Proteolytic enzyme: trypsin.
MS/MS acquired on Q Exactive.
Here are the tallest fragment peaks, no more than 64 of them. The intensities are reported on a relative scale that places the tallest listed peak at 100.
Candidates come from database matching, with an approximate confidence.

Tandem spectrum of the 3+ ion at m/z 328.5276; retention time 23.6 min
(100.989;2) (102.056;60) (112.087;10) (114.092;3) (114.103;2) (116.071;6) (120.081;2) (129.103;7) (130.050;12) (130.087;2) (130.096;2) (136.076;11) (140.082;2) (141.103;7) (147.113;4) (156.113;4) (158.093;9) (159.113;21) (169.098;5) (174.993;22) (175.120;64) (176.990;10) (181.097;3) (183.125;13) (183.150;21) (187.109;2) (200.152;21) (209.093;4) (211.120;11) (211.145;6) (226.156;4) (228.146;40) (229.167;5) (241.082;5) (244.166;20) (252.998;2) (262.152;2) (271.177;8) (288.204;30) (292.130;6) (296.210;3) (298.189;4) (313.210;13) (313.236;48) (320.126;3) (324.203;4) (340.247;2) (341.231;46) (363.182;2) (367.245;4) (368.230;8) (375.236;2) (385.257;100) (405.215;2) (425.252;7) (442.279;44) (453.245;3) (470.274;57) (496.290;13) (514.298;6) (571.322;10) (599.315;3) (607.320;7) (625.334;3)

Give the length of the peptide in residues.
The peptide has 8 residues.

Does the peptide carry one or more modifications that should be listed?
Modifications to report: none.

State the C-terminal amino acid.
Arginine, symbol R.

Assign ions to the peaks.
102.056 is immonium E | 112.087 is immonium R-NH3 | 158.093 is y1-NH3 | 175.120 is y1 | 183.150 is int PI-CO | 200.152 is a2 | 211.120 is b2-NH3 | 211.145 is int PI | 228.146 is b2 | 271.177 is y2-NH3 | 288.204 is y2 | 313.236 is a3 | 324.203 is b3-NH3 | 341.231 is b3 | 367.245 is y3-H2O | 368.230 is y3-NH3 | 385.257 is y3 | 442.279 is a4 | 453.245 is b4-NH3 | 470.274 is b4 | 496.290 is y4-H2O | 514.298 is y4 | 571.322 is a5 | 599.315 is b5 | 625.334 is y5-H2O

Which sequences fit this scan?
RALEEPIR (prob. 0.99)

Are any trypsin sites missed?
The missed-cleavage count is 1, with no cut after R1.

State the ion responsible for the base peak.
The ion y3 accounts for m/z 385.257: the last 3 residues (PIR), charge 1+.

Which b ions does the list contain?
b2, b3, b4 and b5.